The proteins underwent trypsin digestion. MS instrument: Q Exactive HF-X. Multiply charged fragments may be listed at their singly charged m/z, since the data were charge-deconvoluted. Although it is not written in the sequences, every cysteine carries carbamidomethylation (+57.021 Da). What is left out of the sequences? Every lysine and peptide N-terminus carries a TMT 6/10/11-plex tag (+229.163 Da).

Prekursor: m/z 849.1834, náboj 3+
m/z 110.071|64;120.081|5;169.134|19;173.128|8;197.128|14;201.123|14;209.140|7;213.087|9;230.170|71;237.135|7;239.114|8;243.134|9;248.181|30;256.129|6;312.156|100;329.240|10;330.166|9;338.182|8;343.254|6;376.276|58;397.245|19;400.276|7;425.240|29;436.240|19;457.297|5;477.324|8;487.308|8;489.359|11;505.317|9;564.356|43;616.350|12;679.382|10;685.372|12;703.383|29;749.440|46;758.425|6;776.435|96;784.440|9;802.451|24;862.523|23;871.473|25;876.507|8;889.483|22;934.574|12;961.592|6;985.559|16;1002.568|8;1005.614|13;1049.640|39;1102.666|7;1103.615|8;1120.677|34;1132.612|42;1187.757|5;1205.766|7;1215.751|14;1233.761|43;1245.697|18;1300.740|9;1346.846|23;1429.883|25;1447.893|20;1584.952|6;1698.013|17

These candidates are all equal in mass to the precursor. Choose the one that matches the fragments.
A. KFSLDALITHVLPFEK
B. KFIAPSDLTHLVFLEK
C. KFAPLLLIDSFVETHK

Answer A: KFSLDALITHVLPFEK.

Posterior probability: 99%
Matched peaks:
376.276: y1
505.317: y2
749.440: y4
862.523: y5
961.592: y6
1049.640: b5
1120.677: b6
1233.761: b7
1346.846: b8
1447.893: b9
1584.952: b10
487.308: y2-H2O
1102.666: b6-H2O
1215.751: b7-H2O
1429.883: b9-H2O
1205.766: a7
338.182: int THV
110.071: immonium H
120.081: immonium F
230.170: tag ion